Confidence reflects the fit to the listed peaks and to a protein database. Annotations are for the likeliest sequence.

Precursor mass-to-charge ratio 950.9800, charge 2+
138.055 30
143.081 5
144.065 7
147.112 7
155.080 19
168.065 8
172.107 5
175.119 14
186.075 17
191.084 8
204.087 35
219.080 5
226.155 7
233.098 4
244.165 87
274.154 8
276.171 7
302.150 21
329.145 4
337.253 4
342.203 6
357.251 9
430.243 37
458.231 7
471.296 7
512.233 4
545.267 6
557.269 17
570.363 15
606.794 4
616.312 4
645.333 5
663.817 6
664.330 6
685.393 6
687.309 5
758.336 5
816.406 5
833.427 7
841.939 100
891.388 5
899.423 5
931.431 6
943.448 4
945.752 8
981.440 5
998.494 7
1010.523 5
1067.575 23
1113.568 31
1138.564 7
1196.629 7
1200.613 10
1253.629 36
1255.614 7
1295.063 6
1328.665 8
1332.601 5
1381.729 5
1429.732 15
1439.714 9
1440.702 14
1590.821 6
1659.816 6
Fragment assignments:
m/z 147.112: y1 +K
m/z 244.165: y2 +P
m/z 357.251: y3 +L
m/z 471.296: y4 +N
m/z 570.363: y5 +V
m/z 685.393: y6 +D
m/z 1067.575: y10
m/z 1196.629: y11 +E
m/z 1253.629: y12 +G
m/z 1381.729: y13 +K
m/z 841.939: y16++ +PGF
m/z 219.080: b2 +SM
m/z 891.388: b9
m/z 226.155: y2-H2O
m/z 833.427: y16-NH3++
m/z 191.084: a2
m/z 155.080: int. PG
m/z 276.171: int. FK
m/z 302.150: int. PGF
m/z 329.145: int. DVN
m/z 430.243: int. PGFK
m/z 616.312: int. PGFKGE
Peptide: SMPGFKGEGPEVDVNLPK, 99%
Modifications: none
Chemical formula: C84H133N21O27S
Calculated monoisotopic mass: 1899.9400 Da
Bond coverage: 12 of 17
Organism: Homo sapiens

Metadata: Organism of origin: Homo sapiens. Sample conditions: material: saphenous vein tissue; clinical group: varicose vein; extract: 4 M guanidine hydrochloride extract. Fragmentation = HCD.